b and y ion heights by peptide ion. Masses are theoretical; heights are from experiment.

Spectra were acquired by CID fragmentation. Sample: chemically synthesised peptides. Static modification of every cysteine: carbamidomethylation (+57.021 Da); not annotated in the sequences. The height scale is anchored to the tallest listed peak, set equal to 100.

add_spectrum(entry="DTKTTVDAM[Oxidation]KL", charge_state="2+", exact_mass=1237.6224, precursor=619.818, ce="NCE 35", masses=np.array([260.197, 345.177, 407.232, 416.706, 446.225, 478.269, 511.781, 547.272, 554.271, 562.305, 593.296, 646.341, 692.365, 761.368, 793.412, 832.405, 894.460, 979.440, 1022.555, 1107.535]), heights=np.array([5, 4, 3, 1, 7, 29, 31, 4, 7, 100, 20, 11, 7, 23, 18, 4, 33, 13, 2, 2]), assignment=["y2", "b3", "y3", "b8++", "b4", "y4", "y9++", "b5", "b10++", "y10++", "y5", "b6", "y6", "b7", "y7", "b8", "y8", "b9", "y9", "b10"])

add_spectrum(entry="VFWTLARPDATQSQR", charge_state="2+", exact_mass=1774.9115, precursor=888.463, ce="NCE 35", masses=np.array([303.178, 390.210, 433.223, 486.277, 518.268, 534.271, 565.289, 619.316, 621.831, 629.833, 672.355, 690.353, 718.392, 737.378, 765.395, 801.407, 805.380, 874.493, 902.433, 971.546, 1058.534, 1086.573, 1129.571, 1157.610, 1258.658, 1386.716, 1473.749, 1601.807]), heights=np.array([2, 4, 2, 2, 2, 4, 2, 6, 2, 5, 11, 100, 4, 9, 10, 5, 2, 18, 39, 2, 2, 98, 3, 5, 3, 6, 2, 5]), assignment=["y2", "y3", "b3", "b8++", "y4", "b4", "y10++", "y5", "y11++", "b11++", "y12++", "y6", "b6", "b13++", "y13++", "b14++", "y7", "b7", "y8", "b8", "y9", "b9", "y10", "b10", "b11", "b12", "b13", "b14"])

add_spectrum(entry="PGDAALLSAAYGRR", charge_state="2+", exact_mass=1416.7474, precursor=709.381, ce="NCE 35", masses=np.array([270.108, 341.146, 388.242, 412.183, 447.251, 503.793, 525.267, 539.312, 551.305, 574.830, 622.342, 632.344, 638.351, 660.855, 693.379, 725.383, 780.411, 796.420, 893.495, 1006.579, 1077.616, 1243.643]), heights=np.array([5, 3, 2, 3, 1, 2, 4, 4, 2, 100, 6, 11, 4, 3, 5, 1, 4, 1, 4, 2, 1, 12]), assignment=["b3", "b4", "y3", "b5", "y8++", "y9++", "b6", "y10++", "y4", "y11++", "y5", "y12++", "b7", "y13++", "y6", "b8", "y7", "b9", "y8", "y9", "y10", "b13"])

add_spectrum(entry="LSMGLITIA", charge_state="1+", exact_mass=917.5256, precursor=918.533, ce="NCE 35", masses=np.array([502.269, 587.376, 615.353, 716.401, 718.417, 829.485]), heights=np.array([15, 4, 35, 39, 7, 100]), assignment=["b5", "y6", "b6", "b7", "y7", "b8"])

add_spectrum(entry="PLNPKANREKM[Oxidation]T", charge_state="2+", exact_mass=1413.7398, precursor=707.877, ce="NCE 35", masses=np.array([211.144, 325.187, 497.261, 545.787, 550.335, 574.830, 602.809, 648.348, 659.351, 680.340, 794.383, 865.420, 1020.559, 1090.567, 1148.653]), heights=np.array([5, 42, 11, 32, 5, 74, 95, 47, 37, 11, 11, 26, 16, 100, 11]), assignment=["b2", "b3", "y8++", "y9++", "b5", "b10++", "y10++", "b11++", "y11++", "y5", "y6", "y7", "b9", "y9", "b10"])

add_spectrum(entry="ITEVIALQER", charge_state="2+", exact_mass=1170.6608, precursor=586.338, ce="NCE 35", masses=np.array([215.139, 344.182, 414.751, 443.250, 479.272, 529.796, 545.304, 556.334, 627.371, 729.425, 828.494, 957.536, 1058.584]), heights=np.array([14, 16, 6, 32, 14, 10, 72, 4, 30, 100, 39, 49, 7]), assignment=["b2", "b3", "y7++", "b4", "y8++", "y9++", "y4", "b5", "b6", "y6", "y7", "y8", "y9"])

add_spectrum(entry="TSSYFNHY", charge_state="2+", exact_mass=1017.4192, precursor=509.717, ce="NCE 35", masses=np.array([182.081, 189.087, 276.119, 319.140, 415.677, 419.180, 433.183, 439.182, 459.193, 580.251, 586.251, 743.315, 830.347, 837.353, 917.379]), heights=np.array([8, 26, 3, 4, 12, 11, 16, 7, 3, 46, 4, 24, 100, 9, 4]), assignment=["y1", "b2", "b3", "y2", "y6++", "b7++", "y3", "b4", "y7++", "y4", "b5", "y5", "y6", "b7", "y7"])

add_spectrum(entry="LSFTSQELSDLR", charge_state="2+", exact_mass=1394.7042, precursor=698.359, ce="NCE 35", masses=np.array([201.123, 288.203, 348.192, 403.230, 449.239, 474.243, 490.262, 524.767, 536.271, 598.301, 603.346, 641.817, 664.330, 732.389, 793.373, 860.447, 906.457, 947.479, 993.489, 1048.527, 1108.516, 1195.595, 1221.600, 1282.627]), heights=np.array([1, 44, 2, 21, 13, 2, 70, 2, 4, 100, 38, 11, 9, 40, 15, 37, 20, 66, 8, 48, 32, 14, 13, 4]), assignment=["b2", "y2", "b3", "y3", "b4", "y8++", "y4", "y9++", "b5", "y10++", "y5", "y11++", "b6", "y6", "b7", "y7", "b8", "y8", "b9", "y9", "b10", "y10", "b11", "y11"])

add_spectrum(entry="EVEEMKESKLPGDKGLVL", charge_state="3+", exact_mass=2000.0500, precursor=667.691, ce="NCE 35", masses=np.array([229.118, 231.170, 344.254, 358.161, 399.740, 401.276, 438.194, 456.282, 481.710, 487.203, 520.329, 529.371, 545.758, 563.845, 602.300, 618.244, 628.366, 644.398, 650.826, 679.337, 692.414, 701.419, 736.851, 746.339, 757.934, 798.472, 800.898, 822.455, 829.409, 875.382, 885.951, 886.977, 911.556, 935.485, 936.511, 962.414, 1090.509, 1126.683, 1203.593]), heights=np.array([6, 3, 2, 2, 42, 1, 2, 16, 3, 3, 8, 6, 12, 16, 56, 36, 5, 10, 30, 1, 10, 7, 7, 6, 11, 100, 13, 15, 10, 8, 16, 33, 9, 44, 14, 6, 11, 2, 8]), assignment=["b2", "y2", "y3", "b3", "y8++", "y4", "b7++", "y9++", "b8++", "b4", "y10++", "y5", "b9++", "y11++", "b10++", "b5", "y12++", "y6", "b11++", "b12++", "y13++", "y7", "b13++", "b6", "y14++", "y8", "b14++", "y15++", "b15++", "b7", "b16++", "y16++", "y9", "b17++", "y17++", "b8", "b9", "y11", "b10"])

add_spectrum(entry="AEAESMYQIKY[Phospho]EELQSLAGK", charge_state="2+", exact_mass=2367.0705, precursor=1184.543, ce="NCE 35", masses=np.array([388.255, 401.167, 475.287, 576.274, 603.346, 609.276, 619.239, 673.324, 697.789, 716.430, 729.866, 762.310, 782.303, 793.895, 826.831, 845.473, 875.427, 883.373, 910.361, 940.947, 947.402, 974.515, 984.463, 990.918, 1023.445, 1047.460, 1048.984, 1084.503, 1111.490, 1149.024, 1151.540, 1217.545, 1345.640, 1394.570, 1458.724, 1523.612, 1586.783, 1652.655, 1749.846, 1765.739, 1880.886, 1893.798, 1967.918, 1980.830]), heights=np.array([5, 3, 38, 3, 26, 3, 4, 7, 3, 27, 7, 7, 11, 3, 25, 22, 26, 9, 21, 22, 8, 31, 91, 26, 36, 1, 14, 100, 26, 18, 22, 48, 75, 13, 42, 24, 4, 41, 23, 37, 4, 26, 3, 7]), assignment=["y4", "b4", "y5", "b10++", "y6", "y10++", "b6", "y11++", "b11++", "y7", "y12++", "b12++", "b7", "y13++", "b13++", "y8", "y14++", "b14++", "b8", "y15++", "b15++", "y9", "y16++", "b16++", "b9", "b17++", "y17++", "y18++", "b19++", "y19++", "b10", "y10", "y11", "b11", "y12", "b12", "y13", "b13", "y14", "b14", "y15", "b15", "y16", "b16"])